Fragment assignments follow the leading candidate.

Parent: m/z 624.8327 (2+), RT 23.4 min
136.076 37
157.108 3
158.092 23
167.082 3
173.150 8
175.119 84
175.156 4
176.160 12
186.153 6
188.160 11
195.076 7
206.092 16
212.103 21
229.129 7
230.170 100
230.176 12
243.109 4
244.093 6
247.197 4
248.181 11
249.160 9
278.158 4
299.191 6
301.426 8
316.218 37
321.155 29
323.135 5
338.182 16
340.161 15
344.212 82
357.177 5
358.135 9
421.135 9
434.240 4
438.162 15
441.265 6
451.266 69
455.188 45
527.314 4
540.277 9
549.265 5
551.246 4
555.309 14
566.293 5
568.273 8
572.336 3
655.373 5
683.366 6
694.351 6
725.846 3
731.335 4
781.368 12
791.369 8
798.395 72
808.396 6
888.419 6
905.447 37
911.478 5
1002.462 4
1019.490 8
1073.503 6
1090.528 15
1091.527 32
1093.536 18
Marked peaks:
- 136.08: imm(Y)
- 157.11: y1-18
- 158.09: y1-17
- 175.12: y1
- 212.10: internal PN
- 230.17: intact tag
- 243.11: internal NQ
- 244.09: internal QD
- 316.22: a1
- 321.16: y2-17
- 338.18: y2
- 340.16: internal PNQ
- 344.21: b1
- 357.18: internal QDI
- 358.14: internal NQD
- 434.24: y3-17
- 441.27: b2
- 451.27: y3
- 455.19: internal PNQD
- 527.31: a3
- 549.27: y4-17
- 555.31: b3
- 566.29: y4
- 568.27: internal PNQDI
- 655.37: a4
- 683.37: b4
- 694.35: y5
- 731.34: internal PNQDIY
- 781.37: b5-17
- 791.37: y6-17
- 798.40: b5
- 808.40: y6
- 888.42: y7-17
- 905.45: y7
- 911.48: b6
Candidate: [+229.1629]-NPNQDIYR (confidence 0.99)
Mods: a TMT 6/10/11-plex tag on the N-terminus | Elemental formula: C51[13C]4H86N15[15N]O17 | Error: +3.8 ppm | Intensity explained: 76% | Taxon: Mus musculus | Precursor neutral mass: 1247.651 Da | Residues the ladder does not order: none

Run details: Taxonomy: Mus musculus. Hippocampus extracted with RIPA; insoluble pellet in 8 M urea/2% SDS, in-gel digestion, TMT labeling, basic pH RP-HPLC into 80 fractions, 2.5 h C18 nanoLC gradient, Q Exactive HF data-dependent MS/MS. Sample conditions: run type: fraction series; material: hippocampus; time: 12 months of age; extract: RIPA-insoluble fraction (8 M urea, 2% SDS); tmt mix: wild type and N40K transgenic; fraction: 28. Cleaved with trypsin. These are HCD spectra acquired on Q Exactive HF.